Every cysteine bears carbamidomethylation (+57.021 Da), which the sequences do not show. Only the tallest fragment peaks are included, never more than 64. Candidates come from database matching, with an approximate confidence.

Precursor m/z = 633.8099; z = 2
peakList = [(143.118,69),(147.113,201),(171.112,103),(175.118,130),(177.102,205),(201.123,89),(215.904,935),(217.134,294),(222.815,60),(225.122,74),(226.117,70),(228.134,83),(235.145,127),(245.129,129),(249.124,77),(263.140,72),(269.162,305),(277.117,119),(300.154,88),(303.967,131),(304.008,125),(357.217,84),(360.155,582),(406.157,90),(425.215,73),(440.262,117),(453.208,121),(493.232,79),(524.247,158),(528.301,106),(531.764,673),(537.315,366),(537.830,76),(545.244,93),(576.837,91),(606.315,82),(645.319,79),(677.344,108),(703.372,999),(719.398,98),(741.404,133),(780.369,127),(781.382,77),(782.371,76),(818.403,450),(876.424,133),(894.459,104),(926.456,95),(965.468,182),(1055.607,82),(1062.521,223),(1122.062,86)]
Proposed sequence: GFPFDPLSSGSR
Certainty: 0.99
Elemental formula: C57H83N15O18; Monoisotopic mass: 1265.6041 Da; Error: +0.9 ppm; Organism: Bos taurus; Neutral mass: 1265.605 Da
Ion assignments:
- y1, 175.118
- y5, 493.232
- y6, 606.315
- y7, 703.372
- y8, 818.403
- y9, 965.468
- y10, 1062.521
- y10(2+), 531.764
- y2-17, 245.129
- a2, 177.102
- internal-PFD, 360.155

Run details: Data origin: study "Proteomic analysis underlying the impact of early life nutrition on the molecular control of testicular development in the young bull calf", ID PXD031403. Organism of origin: Bos taurus. Conditions of this sample: material: testes parenchyma. Digestion was done with trypsin. The fragmentation method was HCD, and the measurements were made on Q Exactive.